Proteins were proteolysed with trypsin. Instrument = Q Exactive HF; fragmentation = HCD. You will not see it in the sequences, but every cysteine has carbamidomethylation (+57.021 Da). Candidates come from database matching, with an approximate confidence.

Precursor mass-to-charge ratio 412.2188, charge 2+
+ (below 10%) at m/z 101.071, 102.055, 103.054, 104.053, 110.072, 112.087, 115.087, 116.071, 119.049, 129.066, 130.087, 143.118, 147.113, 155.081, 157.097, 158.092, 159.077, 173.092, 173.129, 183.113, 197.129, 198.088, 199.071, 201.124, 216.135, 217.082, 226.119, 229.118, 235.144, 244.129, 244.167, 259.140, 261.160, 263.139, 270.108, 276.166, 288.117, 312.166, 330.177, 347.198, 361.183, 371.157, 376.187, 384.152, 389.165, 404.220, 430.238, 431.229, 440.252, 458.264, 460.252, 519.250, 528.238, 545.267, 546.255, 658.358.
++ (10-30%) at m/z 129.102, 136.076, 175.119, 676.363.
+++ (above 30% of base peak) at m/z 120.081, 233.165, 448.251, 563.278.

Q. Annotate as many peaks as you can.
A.
175.119: y1 +R
276.166: y2 +T
448.251: y4 +TA
563.278: y5 +D
676.363: y6 +I
261.160: b2 +FI
376.187: b3 +D
158.092: y1-NH3
259.140: y2-NH3
330.177: y3-NH3
430.238: y4-H2O
431.229: y4-NH3
545.267: y5-H2O
546.255: y5-NH3
658.358: y6-H2O
233.165: a2
155.081: int. TA-H2O
173.092: int. TA
199.071: int. DT-H2O
201.124: int. ID-CO
217.082: int. DT
229.118: int. ID
270.108: int. DTA-H2O
288.117: int. DTA
389.165: int. DTAT
112.087: immonium R-NH3
120.081: immonium F

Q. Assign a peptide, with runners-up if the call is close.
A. {"FIDTATR": "near certain"}

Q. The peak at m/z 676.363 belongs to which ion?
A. m/z: 676.363 | Ion: y6 | Description: the last 6 residues (IDTATR), charge 1+